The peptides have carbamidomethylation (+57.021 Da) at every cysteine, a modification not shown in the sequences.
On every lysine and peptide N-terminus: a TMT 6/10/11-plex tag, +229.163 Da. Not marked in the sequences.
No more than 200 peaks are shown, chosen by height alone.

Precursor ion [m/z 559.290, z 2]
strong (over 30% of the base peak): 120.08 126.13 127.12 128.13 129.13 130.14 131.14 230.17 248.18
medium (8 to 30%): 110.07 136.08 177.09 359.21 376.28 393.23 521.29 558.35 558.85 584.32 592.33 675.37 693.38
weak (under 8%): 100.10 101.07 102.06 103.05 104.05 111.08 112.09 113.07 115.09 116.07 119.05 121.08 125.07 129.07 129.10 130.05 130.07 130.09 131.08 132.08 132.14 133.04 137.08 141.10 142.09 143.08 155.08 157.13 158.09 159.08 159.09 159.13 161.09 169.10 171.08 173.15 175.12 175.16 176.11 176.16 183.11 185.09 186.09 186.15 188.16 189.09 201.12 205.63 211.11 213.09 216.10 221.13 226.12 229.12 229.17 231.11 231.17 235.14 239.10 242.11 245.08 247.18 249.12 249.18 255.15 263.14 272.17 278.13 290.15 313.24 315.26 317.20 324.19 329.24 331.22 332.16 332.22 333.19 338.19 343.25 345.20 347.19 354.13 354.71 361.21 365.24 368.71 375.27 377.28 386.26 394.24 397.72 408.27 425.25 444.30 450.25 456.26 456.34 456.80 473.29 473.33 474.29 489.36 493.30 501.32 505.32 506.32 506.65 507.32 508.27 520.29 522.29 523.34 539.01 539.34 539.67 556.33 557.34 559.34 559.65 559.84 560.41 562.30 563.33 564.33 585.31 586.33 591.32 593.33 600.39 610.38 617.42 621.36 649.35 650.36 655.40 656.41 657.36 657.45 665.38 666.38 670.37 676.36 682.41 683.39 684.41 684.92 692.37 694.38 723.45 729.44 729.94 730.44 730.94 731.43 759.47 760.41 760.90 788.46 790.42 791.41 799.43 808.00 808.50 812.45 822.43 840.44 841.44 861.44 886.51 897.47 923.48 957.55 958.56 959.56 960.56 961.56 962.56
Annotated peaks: y2 at 177.09, y3 at 278.13, b1 at 393.23, b2 at 450.25, b3 at 521.29, b4 at 592.33, b5 at 693.38, b6 at 840.44, y2-H2O at 159.08, b5-H2O at 675.37, b6-H2O at 822.43, b7-H2O at 923.48, a1 at 365.24, a3 at 493.30, a4 at 564.33, a5 at 665.38, a6 at 812.45, immonium F at 120.08, immonium Y at 136.08, intact tag at 230.17, tag reporter at 126.13, tag reporter at 127.12, tag reporter at 128.13, tag reporter at 129.13, tag reporter at 130.14, tag reporter at 131.14, immonium F 13C at 121.08, tag reporter 13C at 132.14, immonium Y 13C at 137.08, intact tag 13C at 231.17, b1 13C at 394.24, b3 13C at 522.29, b4 13C at 593.33, a5 13C at 666.38, b5-H2O 13C at 676.36, b5 13C at 694.38, b6 13C at 841.44
Best candidate: YGAATFTSA, near certain
Modified residues: only the fixed ones
Matched intensity: 62%
Bond coverage: 7 of 8
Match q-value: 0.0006
From protein: Alpha-2-macroglobulin (A2M, Q7SIH1)
Protein positions: 1301-1309
Species: Bos taurus
Precursor neutral mass: 1116.565 Da
Specificity: one end was not made by the enzyme
Order taken from the database: S8-A9

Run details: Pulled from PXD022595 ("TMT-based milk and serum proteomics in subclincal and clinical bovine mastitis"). The analysed material came from Bos taurus. Experimental condition: material: serum. Digestion was done with trypsin. The spectra were recorded on Q Exactive.